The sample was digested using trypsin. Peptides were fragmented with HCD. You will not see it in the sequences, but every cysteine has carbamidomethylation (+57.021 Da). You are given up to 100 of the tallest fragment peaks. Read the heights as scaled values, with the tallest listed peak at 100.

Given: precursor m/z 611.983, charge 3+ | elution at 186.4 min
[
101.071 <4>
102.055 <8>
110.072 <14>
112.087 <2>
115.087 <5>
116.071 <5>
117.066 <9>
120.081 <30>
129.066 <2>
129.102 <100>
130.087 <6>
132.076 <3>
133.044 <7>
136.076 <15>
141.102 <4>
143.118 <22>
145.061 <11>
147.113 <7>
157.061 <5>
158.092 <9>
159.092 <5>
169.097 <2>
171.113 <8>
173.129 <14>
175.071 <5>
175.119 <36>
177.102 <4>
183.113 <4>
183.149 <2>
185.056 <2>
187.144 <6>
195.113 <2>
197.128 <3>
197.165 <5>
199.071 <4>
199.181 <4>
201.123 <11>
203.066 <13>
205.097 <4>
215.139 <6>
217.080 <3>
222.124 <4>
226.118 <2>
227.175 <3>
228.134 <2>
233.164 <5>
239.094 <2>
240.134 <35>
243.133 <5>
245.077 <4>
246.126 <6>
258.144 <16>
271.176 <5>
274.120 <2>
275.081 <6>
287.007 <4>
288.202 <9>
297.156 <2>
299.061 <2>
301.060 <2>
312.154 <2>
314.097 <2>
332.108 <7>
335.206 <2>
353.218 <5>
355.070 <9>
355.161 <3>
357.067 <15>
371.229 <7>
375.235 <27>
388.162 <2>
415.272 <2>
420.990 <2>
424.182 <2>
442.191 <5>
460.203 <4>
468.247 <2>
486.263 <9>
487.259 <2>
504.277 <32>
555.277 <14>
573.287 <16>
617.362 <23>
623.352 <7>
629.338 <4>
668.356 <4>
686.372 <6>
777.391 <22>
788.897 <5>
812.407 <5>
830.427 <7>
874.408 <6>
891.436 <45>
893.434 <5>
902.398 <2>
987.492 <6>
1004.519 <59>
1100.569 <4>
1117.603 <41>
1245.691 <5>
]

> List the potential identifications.
* SGISDEKLLNCLESLR [99%]

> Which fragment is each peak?
immonium E at 102.055 | immonium R-NH3 at 112.087 | a2 at 117.066 | immonium C(cam) at 133.044 | int GI-CO at 143.118 | b2 at 145.061 | y1-NH3 at 158.092 | int GI at 171.113 | int IS-CO at 173.129 | int SD-CO at 175.071 | y1 at 175.119 | int IS-H2O at 183.113 | int SD-H2O at 185.056 | int ES-H2O at 199.071 | int LL-CO at 199.181 | int IS at 201.123 | int SD at 203.066 | int LE-CO at 215.139 | int ES at 217.080 | int LL at 227.175 | int LN at 228.134 | b3-H2O at 240.134 | int LE at 243.133 | int DE at 245.077 | int CL-CO at 246.126 | b3 at 258.144 | y2-NH3 at 271.176 | int CL at 274.120 | int NC at 275.081 | y2 at 288.202 | int SDE-H2O at 314.097 | int SDE at 332.108 | int EKL-H2O at 353.218 | int EKL at 371.229 | y3 at 375.235 | int LNC at 388.162 | b5-H2O at 442.191 | b5 at 460.203 | y4-H2O at 486.263 | y4 at 504.277 | y5 at 617.362 | y10^2+ at 623.352 | y6 at 777.391 | y13^2+ at 788.897 | b8-H2O at 812.407 | b8 at 830.427 | y7-NH3 at 874.408 | y7 at 891.436 | y8-NH3 at 987.492 | y8 at 1004.519 | y9-NH3 at 1100.569 | y9 at 1117.603 | y10 at 1245.691

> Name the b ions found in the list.
b2, b3, b5 and b8.

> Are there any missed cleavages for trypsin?
Uncut after K7; total 1.

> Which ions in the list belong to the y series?
y1, y2, y3, y4, y5, y6, y7, y8, y9, y10 and y13.